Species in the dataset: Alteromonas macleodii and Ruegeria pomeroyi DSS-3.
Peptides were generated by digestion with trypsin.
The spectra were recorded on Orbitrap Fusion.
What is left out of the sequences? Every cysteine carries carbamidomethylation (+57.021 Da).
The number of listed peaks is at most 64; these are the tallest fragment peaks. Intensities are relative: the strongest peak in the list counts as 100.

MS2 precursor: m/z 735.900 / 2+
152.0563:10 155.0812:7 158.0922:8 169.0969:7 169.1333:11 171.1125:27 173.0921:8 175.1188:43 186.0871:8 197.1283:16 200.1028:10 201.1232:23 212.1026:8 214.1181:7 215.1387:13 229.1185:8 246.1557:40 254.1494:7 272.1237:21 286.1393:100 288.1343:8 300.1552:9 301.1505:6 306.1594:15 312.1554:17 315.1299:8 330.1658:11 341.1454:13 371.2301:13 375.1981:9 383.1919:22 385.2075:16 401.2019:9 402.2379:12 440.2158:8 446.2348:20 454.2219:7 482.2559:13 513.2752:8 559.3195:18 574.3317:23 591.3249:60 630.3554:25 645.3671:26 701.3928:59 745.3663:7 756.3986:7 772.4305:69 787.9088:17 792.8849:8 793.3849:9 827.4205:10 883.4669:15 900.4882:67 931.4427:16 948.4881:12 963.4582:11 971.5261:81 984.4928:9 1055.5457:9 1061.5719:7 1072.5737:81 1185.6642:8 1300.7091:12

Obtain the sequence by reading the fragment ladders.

For the precursor at m/z 735.900 in charge state 2+, the neutral mass is 1469.785 Da.

y ladder (C-terminus first), start = water + proton (19.018):
y1 175.1188: +156.1010 = R
y2 246.1557: +71.0369 = A
y3 375.1981: +129.0424 = E
y4 446.2348: +71.0367 = A
y5 559.3195: +113.0847 = L/I
y6 630.3554: +71.0359 = A
y7 701.3928: +71.0374 = A
y8 772.4305: +71.0377 = A
y9 900.4882: +128.0577 = Q
y10 971.5261: +71.0379 = A
y11 1072.5737: +101.0476 = T
y12 1185.6642: +113.0905 = L/I
Last y -> MH+ (whole peptide): 285.13 = a gap that fits E + R, or V + W (order open)

With a proton (1.007) as the starting point, the b ladder from the N-terminus reads:
b2 171.1125: +170.1052 = a gap that fits A + V, or G + L/I (order open)
b3 286.1393: +115.0268 = D

These singly charged ions give only part of the sequence: [170.1052]DLTAQAAALAEAR. L stands for leucine or isoleucine, which have the same mass.

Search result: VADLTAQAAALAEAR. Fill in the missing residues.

170.1052 Da is VA, whose residues add up to 170.106.
Calculated mass 1469.784 Da; observed 1469.785 Da.

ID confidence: confident
Ions assigned:
  155.0812 internal TA-H2O
  158.0922 y1-NH3
  171.1125 b2
  173.0921 internal TA
  175.1188 y1
  197.1283 internal LT-H2O
  200.1028 internal AQ
  201.1232 internal DL-CO
  215.1387 internal LT
  229.1185 internal DL
  246.1557 y2
  272.1237 internal AEA
  286.1393 b3
  300.1552 internal ADL
  301.1505 internal TAQ
  312.1554 internal DLT-H2O
  330.1658 internal DLT
  375.1981 y3
  385.2075 internal ALAE
  401.2019 internal ADLT
  446.2348 y4
  482.2559 b5-H2O
  559.3195 y5
  630.3554 y6
  701.3928 y7
  772.4305 y8
  883.4669 y9-NH3
  900.4882 y9
  971.5261 y10
  1055.5457 y11-NH3
  1072.5737 y11
  1185.6642 y12
Probably co-isolated: AAAGTFIPVSTELGGKDPGYVR/3 at m/z 736.05, with b3 214.1181, y5 591.3249, y9 948.4881, y10 1061.5719